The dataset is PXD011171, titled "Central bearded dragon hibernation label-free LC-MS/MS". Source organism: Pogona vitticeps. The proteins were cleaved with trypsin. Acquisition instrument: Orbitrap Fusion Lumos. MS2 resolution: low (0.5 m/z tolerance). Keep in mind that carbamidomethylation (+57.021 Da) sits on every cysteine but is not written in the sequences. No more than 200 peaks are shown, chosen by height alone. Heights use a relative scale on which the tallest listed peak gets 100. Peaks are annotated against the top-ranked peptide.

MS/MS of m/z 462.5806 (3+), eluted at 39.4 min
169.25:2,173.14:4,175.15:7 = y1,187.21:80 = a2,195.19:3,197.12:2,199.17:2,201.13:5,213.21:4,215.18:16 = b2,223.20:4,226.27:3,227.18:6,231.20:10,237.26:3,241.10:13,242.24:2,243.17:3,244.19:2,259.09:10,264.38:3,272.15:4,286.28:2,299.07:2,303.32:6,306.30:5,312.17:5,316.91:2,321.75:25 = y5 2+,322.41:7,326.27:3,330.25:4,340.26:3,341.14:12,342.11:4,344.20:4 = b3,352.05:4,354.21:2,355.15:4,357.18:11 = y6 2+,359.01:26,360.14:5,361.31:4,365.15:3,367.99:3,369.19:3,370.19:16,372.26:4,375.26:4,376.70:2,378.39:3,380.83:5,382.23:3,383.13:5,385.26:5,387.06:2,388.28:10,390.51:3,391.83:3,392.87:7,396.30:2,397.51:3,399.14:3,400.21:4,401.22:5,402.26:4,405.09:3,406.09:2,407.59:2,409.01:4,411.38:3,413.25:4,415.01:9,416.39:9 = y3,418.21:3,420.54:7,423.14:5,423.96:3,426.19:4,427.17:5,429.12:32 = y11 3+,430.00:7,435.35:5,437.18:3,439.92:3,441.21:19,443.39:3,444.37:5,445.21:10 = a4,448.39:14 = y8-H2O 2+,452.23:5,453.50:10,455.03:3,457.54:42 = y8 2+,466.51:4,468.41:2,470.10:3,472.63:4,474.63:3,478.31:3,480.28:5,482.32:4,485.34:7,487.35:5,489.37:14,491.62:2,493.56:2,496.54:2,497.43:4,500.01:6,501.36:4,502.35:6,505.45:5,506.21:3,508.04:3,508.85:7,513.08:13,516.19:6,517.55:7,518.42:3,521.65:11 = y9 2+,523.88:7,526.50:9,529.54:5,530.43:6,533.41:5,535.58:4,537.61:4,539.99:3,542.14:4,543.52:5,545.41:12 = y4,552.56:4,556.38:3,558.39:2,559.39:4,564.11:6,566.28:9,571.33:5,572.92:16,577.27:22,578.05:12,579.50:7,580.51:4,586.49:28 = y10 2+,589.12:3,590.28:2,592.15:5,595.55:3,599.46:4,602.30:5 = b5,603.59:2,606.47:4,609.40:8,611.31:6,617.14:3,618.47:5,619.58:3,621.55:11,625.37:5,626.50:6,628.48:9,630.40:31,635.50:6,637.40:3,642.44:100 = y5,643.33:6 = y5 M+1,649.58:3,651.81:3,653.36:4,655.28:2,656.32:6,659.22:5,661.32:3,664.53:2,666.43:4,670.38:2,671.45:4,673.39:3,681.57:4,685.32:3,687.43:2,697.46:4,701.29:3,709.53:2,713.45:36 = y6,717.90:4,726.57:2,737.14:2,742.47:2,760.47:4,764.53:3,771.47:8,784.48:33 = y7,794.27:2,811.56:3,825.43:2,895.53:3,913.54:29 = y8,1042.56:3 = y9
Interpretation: TIEEEAAPEIKR, 0.99
Modified residues: none
Elemental formula: C59H100N16O22
Share of listed intensity explained: 37%
Bonds covered: 10 of 11
Residues whose order the peaks leave open: I10-K11